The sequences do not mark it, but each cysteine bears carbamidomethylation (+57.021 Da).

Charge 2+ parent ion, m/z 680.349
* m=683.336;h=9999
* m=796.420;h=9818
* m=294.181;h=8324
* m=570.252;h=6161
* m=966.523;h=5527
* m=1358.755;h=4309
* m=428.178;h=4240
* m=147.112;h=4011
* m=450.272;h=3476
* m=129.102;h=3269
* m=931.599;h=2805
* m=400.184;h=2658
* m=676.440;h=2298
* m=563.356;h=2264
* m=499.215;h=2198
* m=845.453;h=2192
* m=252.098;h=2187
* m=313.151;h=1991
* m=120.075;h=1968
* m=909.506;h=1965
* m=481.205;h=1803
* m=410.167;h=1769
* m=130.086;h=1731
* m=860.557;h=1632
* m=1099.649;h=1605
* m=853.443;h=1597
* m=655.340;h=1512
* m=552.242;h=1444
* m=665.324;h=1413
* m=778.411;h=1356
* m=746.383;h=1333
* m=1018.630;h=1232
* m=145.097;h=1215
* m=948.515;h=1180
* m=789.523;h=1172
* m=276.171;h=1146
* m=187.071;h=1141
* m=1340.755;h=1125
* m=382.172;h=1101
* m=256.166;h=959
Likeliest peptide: TANDIVNWALDK
ID confidence: 90%
Alternatives: nothing close
Modifications: none
Chemical formula: C60H94N16O20
Calculated mass: 1358.6830 Da
Explained intensity: 13%
Source protein: protein disulfide-isomerase (g.22439, A0A1B6GWW8)
Position in protein: 206-217
Precursor neutral mass: 1358.683 Da
Residues the ladder does not order: T1-I5, N7-D11
Peak labels: y1-H2O = 129.102 | y1-NH3 = 130.086 | a2 = 145.097 | y1 = 147.112 | y6 = 746.383 | y7 = 845.453

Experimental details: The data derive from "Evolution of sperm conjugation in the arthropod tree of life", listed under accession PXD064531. The sample: organism: Cuerna striata; material: spermatostyles (pooled from several males); extract: SDS-PAGE gel slice, in-gel tryptic digest; fraction: gel slice 3. Proteins were subjected to digestion with trypsin. Acquired on Orbitrap Fusion Lumos.